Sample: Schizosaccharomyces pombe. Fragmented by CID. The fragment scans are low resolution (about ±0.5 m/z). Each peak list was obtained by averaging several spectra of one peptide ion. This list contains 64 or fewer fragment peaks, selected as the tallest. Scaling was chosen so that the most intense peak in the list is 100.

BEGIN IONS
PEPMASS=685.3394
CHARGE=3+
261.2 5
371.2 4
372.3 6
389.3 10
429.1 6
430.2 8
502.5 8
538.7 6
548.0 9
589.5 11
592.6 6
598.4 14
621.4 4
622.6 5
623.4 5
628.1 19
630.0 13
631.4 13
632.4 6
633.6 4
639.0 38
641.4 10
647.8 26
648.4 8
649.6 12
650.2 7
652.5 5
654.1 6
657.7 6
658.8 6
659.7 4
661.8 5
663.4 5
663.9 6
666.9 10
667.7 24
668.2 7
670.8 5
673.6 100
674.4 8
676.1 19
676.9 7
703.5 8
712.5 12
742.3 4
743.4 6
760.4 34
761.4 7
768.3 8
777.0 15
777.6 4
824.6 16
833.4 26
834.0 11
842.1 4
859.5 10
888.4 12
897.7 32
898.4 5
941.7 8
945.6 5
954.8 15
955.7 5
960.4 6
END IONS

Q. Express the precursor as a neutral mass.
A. 2052.996 Da, found by subtracting 1.00728 from the m/z and multiplying the difference by 3.

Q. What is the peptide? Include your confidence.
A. EHILQETGDATVEELQNK
Certainty: high

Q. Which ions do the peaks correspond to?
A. [(261.2, "y(2)"), (389.3, "y(3)"), (502.5, "y(4)"), (631.4, "y(5)"), (760.4, "y(6)"), (859.5, "y(7)"), (960.4, "y(8)"), (621.4, "b(5)"), (548.0, "b(10) 2+"), (598.4, "b(11) 2+"), (647.8, "b(12) 2+"), (712.5, "b(13) 2+"), (777.0, "b(14) 2+"), (897.7, "b(16) 2+"), (371.2, "y(3)-H2O"), (743.4, "y(6)-NH3"), (589.5, "b(11)-H2O 2+"), (639.0, "b(12)-H2O 2+"), (824.6, "b(15)-H2O 2+"), (833.4, "b(15) 2+ or b(7)-H2O"), (954.8, "b(17) 2+ or y(17)-NH3 2+"), (632.4, "y(5) isotope"), (761.4, "y(6) isotope")]

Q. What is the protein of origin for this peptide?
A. DNA-directed RNA polymerase I subunit rpa34 (rpa34, Q9USZ4), residues 198 to 215.